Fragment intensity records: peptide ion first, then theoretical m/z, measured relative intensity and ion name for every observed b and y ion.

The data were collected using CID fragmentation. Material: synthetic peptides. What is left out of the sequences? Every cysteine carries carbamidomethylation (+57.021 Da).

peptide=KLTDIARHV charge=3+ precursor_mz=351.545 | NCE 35
298.187[100] = y5^2
462.767[79] = y8^2
468.275[42] = b8^2
458.261[23] = b4
406.225[21] = y7^2
482.283[12] = y4
343.234[10] = b3
118.086[7] = y1
411.246[6] = y3
241.645[5] = y4^2
710.394[3] = y6
255.145[2] = y2
571.345[2] = b5
595.367[1] = y5
355.701[1] = y6^2
321.695[1] = b6^2
206.127[1] = y3^2
399.745[1] = b7^2
229.634[1] = b4^2
811.442[1] = y7
128.076[1] = y2^2
642.382[1] = b6
172.121[1] = b3^2

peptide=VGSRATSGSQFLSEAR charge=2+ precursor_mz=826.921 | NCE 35
1407.686[100] = b14
803.401[94] = b9
1253.612[75] = y12
1182.575[65] = y11
1081.527[53] = y10
1191.612[51] = b12
705.360[49] = y13^2
1478.723[46] = b15
246.156[46] = y2
994.495[45] = y9
722.383[41] = y6
777.387[39] = y15^2
1078.528[39] = b11
931.459[35] = b10
462.231[33] = y4
400.230[31] = b4
572.315[24] = b6
575.315[21] = y5
627.310[20] = y12^2
541.267[20] = y10^2
1496.745[20] = y14
937.474[19] = y8
659.347[16] = b7
1278.644[16] = b13
1409.713[15] = y13
471.267[15] = b5
850.442[15] = y7
539.767[14] = b11^2
596.309[14] = b12^2
402.204[11] = b9^2
716.369[9] = b8
375.199[9] = y3
466.233[8] = b10^2
469.241[7] = y8^2
244.129[3] = b3

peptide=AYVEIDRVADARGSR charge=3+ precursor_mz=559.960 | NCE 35
273.659[100] = y5^2
1132.563[36] = b10
494.276[10] = y9^2
319.172[5] = y3
722.387[3] = y13^2
235.108[2] = b2
416.225[2] = y8^2
672.853[2] = y12^2
691.330[1] = b6
463.219[1] = b4
175.119[1] = y1
752.381[1] = b14^2
546.311[1] = y5
608.331[1] = y11^2
334.176[1] = b3
680.354[1] = b12^2
475.274[1] = y4
331.172[1] = y6^2
238.140[1] = y4^2
732.375[1] = y7
661.338[1] = y6
262.151[1] = y2
576.303[1] = b5
831.443[1] = y8
551.789[1] = y10^2
602.304[1] = b11^2
803.918[1] = y14^2
509.272[1] = b9^2
1017.536[1] = b9
946.499[1] = b8
847.431[1] = b7
366.691[1] = y7^2
424.219[1] = b7^2
473.753[1] = b8^2
987.544[1] = y9

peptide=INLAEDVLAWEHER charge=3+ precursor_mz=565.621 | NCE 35
734.365[100] = y12^2
677.823[55] = y11^2
642.304[39] = y10^2
791.386[30] = y13^2
228.134[19] = b2
341.218[9] = b3
577.783[6] = y9^2
520.270[6] = y8^2
541.298[3] = b5
756.342[3] = y5
412.255[2] = b4
827.379[2] = y6
414.193[2] = y6^2
470.735[2] = y7^2
441.220[1] = y3
570.263[1] = y4
378.675[1] = y5^2
760.873[1] = b13^2
868.477[1] = b8
175.119[1] = y1
304.162[1] = y2
940.464[1] = y7
656.325[1] = b6
696.351[1] = b12^2
221.114[1] = y3^2
755.393[1] = b7
285.635[1] = y4^2
939.515[1] = b9
1254.636[1] = b11
1125.594[1] = b10
1154.559[1] = y9

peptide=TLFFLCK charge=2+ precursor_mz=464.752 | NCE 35
714.364[100] = y5
215.139[29] = b2
567.296[16] = y4
362.207[7] = b3
357.686[6] = y5^2
420.228[5] = y3
307.143[2] = y2
509.276[2] = b4
782.391[2] = b6
414.228[1] = y6^2
622.360[1] = b5
827.448[1] = y6
147.113[1] = y1
284.152[1] = y4^2

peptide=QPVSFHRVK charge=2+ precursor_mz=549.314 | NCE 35
485.285[100] = y8^2
686.410[37] = y5
872.510[36] = y7
402.282[35] = y3
436.759[35] = y7^2
773.442[31] = y6
852.448[19] = b7
325.187[14] = b3
246.181[13] = y2
951.516[13] = b8
969.563[11] = y8
696.346[10] = b6
559.287[9] = b5
412.219[9] = b4
343.708[6] = y5^2
226.119[5] = b2
270.174[2] = y4^2

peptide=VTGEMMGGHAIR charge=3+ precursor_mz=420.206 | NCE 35
529.747[100] = y10^2
580.271[30] = y11^2
201.123[14] = b2
436.715[6] = y8^2
387.187[3] = b4
371.195[3] = y7^2
501.236[3] = y9^2
610.342[2] = y6
305.675[2] = y6^2
359.240[2] = y3
288.203[1] = y2
175.119[1] = y1
741.382[1] = y7
553.320[1] = y5
518.228[1] = b5
496.299[1] = y4
277.164[1] = y5^2
248.653[1] = y4^2
542.749[1] = b11^2
872.423[1] = y8
486.207[1] = b10^2
649.268[1] = b6
258.145[1] = b3
706.290[1] = b7

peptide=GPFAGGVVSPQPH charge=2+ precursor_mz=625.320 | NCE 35
565.273[100] = y5
664.341[96] = y6
685.367[69] = b8
877.453[68] = y9
586.298[44] = b7
478.241[36] = y4
820.431[29] = y8
772.399[28] = b9
948.490[22] = y10
997.510[20] = b11
253.130[18] = y2
763.410[17] = y7
373.187[15] = b4
487.230[13] = b6
430.208[12] = b5
302.150[8] = b3
1095.558[8] = y11
548.283[5] = y11^2
1094.563[4] = b12
596.809[3] = y12^2
381.188[2] = y3
869.452[2] = b10
439.230[1] = y9^2
474.749[1] = y10^2
382.208[1] = y7^2

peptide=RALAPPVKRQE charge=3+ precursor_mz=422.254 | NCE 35
412.267[100] = b4
560.315[51] = y4
378.722[40] = y6^2
756.436[37] = y6
255.163[25] = b5^2
659.383[22] = y5
509.319[15] = b5
432.220[14] = y3
705.441[8] = b7
303.690[7] = b6^2
559.351[7] = b10^2
495.322[6] = b9^2
554.827[6] = y10^2
427.248[6] = y7^2
341.230[5] = b3
280.661[5] = y4^2
853.489[3] = y7
353.224[3] = b7^2
148.060[3] = y1
330.195[2] = y5^2
462.767[2] = y8^2
519.309[2] = y9^2
171.118[1] = b3^2
228.146[1] = b2
276.119[1] = y2
924.526[1] = y8
606.372[1] = b6
206.637[1] = b4^2
833.536[1] = b8
216.614[1] = y3^2
989.637[1] = b9

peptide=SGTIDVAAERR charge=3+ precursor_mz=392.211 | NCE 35
465.262[100] = y8^2
408.720[95] = y7^2
515.786[63] = y9^2
351.206[22] = y6^2
544.296[12] = y10^2
166.114[7] = y2^2
246.108[5] = b3
145.061[5] = b2
301.672[3] = y5^2
331.220[2] = y2
266.154[1] = y4^2
175.119[1] = y1
359.193[1] = b4
474.219[1] = b5
844.405[1] = b9
500.757[1] = b10^2
460.263[1] = y3
531.300[1] = y4
230.635[1] = y3^2
701.405[1] = y6
644.325[1] = b7
602.337[1] = y5
573.288[1] = b6

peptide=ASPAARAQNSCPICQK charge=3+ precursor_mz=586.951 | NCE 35
800.888[100] = y14^2
557.757[26] = b11^2
645.339[23] = y5
716.843[10] = y12^2
805.370[10] = y6
752.361[9] = y13^2
681.324[5] = y11^2
753.400[4] = b8
323.173[4] = y5^2
477.741[4] = b10^2
403.188[3] = y6^2
554.305[3] = b6
327.166[3] = b4
434.225[3] = b9^2
548.286[3] = y4
377.204[2] = b8^2
398.203[2] = b5
603.274[2] = y10^2
503.726[2] = y8^2
892.402[2] = y7
662.825[2] = b13^2
1006.444[2] = y8
435.202[2] = y3
256.129[1] = b3
446.704[1] = y7^2
867.443[1] = b9
742.840[1] = b14^2
218.105[1] = y3^2
1114.506[1] = b11
625.342[1] = b7
844.404[1] = y15^2
954.475[1] = b10
275.171[1] = y2
313.174[1] = b7^2
606.283[1] = b12^2
1134.503[1] = y9
277.656[1] = b6^2

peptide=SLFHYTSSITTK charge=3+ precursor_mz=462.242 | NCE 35
592.801[100] = y10^2
450.737[15] = y8^2
201.123[7] = b2
636.356[5] = y6
549.324[3] = y5
349.208[3] = y3
375.184[3] = b6^2
649.343[2] = y11^2
900.467[1] = y8
519.267[1] = y9^2
418.701[1] = b7^2
318.682[1] = y6^2
737.404[1] = y7
749.362[1] = b6
275.166[1] = y5^2
248.160[1] = y2
485.251[1] = b4
923.426[1] = b8
836.394[1] = b7
231.650[1] = y4^2
175.108[1] = y3^2
648.314[1] = b5
147.113[1] = y1
324.661[1] = b5^2
569.282[1] = b10^2
348.192[1] = b3
369.206[1] = y7^2
243.129[1] = b4^2
1037.526[1] = y9
462.217[1] = b8^2
462.292[1] = y4
1036.510[1] = b9